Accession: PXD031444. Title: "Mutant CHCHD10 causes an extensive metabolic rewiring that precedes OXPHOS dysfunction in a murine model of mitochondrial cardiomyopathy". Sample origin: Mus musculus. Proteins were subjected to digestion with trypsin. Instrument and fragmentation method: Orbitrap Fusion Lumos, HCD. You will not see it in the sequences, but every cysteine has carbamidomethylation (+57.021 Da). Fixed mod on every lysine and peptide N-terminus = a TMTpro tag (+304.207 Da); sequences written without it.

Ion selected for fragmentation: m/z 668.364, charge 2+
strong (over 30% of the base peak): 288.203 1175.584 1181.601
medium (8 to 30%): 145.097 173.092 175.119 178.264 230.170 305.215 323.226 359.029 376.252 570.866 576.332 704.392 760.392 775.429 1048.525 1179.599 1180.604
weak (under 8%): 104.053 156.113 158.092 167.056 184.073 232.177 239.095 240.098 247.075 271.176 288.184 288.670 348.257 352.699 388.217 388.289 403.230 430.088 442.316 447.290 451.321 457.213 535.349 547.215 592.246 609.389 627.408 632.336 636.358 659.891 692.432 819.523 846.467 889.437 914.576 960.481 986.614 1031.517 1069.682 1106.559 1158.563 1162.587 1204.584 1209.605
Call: AAEQAASDLR
Est. probability: 99%
Runners-up: n/a
Molecular formula: C49[13C]7H95N15[15N]2O20
Theoretical neutral mass: 1334.7115 Da
Backbone bonds with an ion: 9 of 9
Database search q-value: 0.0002
Protein: Myosin-14 (Myh14, Q6URW6)
Order not fixed by the main ion series: none
Matched peaks: y1-NH3 at 158.092, y1 at 175.119, y2-NH3 at 271.176, y2 at 288.203, cleaved tag at 305.215, a1 at 348.257, b1 at 376.252, y3 at 403.230, b2 at 447.290, b3 at 576.332, y6 at 632.336, b4 at 704.392, y7 at 760.392, b5 at 775.429, b6 at 846.467, y8 at 889.437, y9 at 960.481, b8 at 1048.525